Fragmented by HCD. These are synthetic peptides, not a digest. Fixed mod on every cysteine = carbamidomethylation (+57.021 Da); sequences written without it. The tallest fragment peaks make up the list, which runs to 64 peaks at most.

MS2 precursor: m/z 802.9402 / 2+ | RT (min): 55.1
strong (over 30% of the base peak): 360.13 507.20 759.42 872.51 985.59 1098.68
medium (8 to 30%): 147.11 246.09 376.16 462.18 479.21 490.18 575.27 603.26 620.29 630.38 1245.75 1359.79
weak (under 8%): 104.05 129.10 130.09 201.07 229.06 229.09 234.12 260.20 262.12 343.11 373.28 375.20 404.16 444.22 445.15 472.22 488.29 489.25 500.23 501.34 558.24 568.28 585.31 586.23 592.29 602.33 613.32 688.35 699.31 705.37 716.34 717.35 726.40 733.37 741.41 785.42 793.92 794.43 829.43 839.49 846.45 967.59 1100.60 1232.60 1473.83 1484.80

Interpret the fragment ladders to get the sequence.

In neutral form, the 2+ precursor at m/z 802.9402 has a mass of 1603.866 Da.

Stepping through the y ions from the C-terminus, beginning from water plus a proton (19.018):
y1 147.11: +128.09 = K
y2 260.20: +113.09 = L/I
y3 373.28: +113.08 = L/I
y4 501.34: +128.06 = Q
y5 630.38: +129.04 = E
y6 759.42: +129.04 = E
y7 872.51: +113.09 = L/I
y8 985.59: +113.08 = L/I
y9 1098.68: +113.09 = L/I
y10 1245.75: +147.07 = F
y11 1359.79: +114.04 = N
y12 1473.83: +114.04 = N
MH+ - last y ion: 131.04 = M

b series, reading in from the N-terminus, initial value a proton (1.007):
b2 246.09: +245.08 = a gap that may be M + N (this step gives no order)
b3 360.13: +114.04 = N
b4 507.20: +147.07 = F
b5 620.29: +113.09 = L/I
b6 733.37: +113.08 = L/I
b7 846.45: +113.08 = L/I
b 1232.60: +386.15 = residues not identified by this step
Last b ion to MH+ minus water: 354.26 = residues not identified by this step

Assigned peptide MNNFILLEEQLIK, theoretical mass 1603.864 Da. Caveat: nothing in these steps tells L from I.

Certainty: very strong
Fragment annotation:
985.59 → y8+
1098.68 → y9+
872.51 → y7+
507.20 → b4+
759.42 → y6+
360.13 → b3+
246.09 → b2+
479.21 → a4+
1245.75 → y10+
1359.79 → y11+
630.38 → y5+
620.29 → b5+
147.11 → y1+
603.26 → b5-NH3+
376.16 → NNF internal
490.18 → b4-NH3+
104.05 → M immonium
375.20 → NFI internal
592.29 → a5+
501.34 → y4+
260.20 → y2+
794.43 → parent-NH3++
716.34 → b6-NH3+
262.12 → NF internal
733.37 → b6+
229.09 → NN internal
489.25 → NNFI internal
234.12 → NF-CO internal
373.28 → y3+
343.11 → b3-NH3+
229.06 → b2-NH3+
129.10 → y1-H2O+
829.43 → b7-NH3+
500.23 → LEEQ internal
130.09 → y1-NH3+
1473.83 → y12+
705.37 → a6+
846.45 → b7+
741.41 → y6-H2O+
1232.60 → b10+
967.59 → y8-H2O+